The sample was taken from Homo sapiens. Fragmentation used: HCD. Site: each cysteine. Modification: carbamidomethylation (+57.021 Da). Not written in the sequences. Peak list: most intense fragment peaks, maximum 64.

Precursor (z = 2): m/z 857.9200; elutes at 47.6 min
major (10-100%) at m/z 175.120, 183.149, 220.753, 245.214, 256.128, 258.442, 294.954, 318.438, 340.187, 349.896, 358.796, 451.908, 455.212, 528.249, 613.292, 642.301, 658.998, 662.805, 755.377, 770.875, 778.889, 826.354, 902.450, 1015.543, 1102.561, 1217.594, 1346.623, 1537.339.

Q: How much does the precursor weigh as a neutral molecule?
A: 1713.825 Da, calculated as (m/z − 1.00728) × 2.

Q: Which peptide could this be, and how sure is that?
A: TGPLEDSLFLNHSER (secure)

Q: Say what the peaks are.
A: 902.450 y7, 778.889 y13^2, 642.301 y5, 755.377 y6, 1217.594 y10, 528.249 y4, 1102.561 y9, 1346.623 y11, 256.128 b3, 455.212 int(PLED), 613.292 b6, 1015.543 y8, 770.875 b14^2, 340.187 int(PLE), 175.120 y1

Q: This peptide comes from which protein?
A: Sperm-associated microtubule inner protein 10 (SPMIP10, Q6ZNM6), residues 74 to 88.

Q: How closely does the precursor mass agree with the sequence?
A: The error is -3.9 ppm, given a calculated m/z of 857.9234.

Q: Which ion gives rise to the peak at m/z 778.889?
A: The signal at m/z 778.889 is annotated y13^2: the last 13 residues (PLEDSLFLNHSER), charge 2+.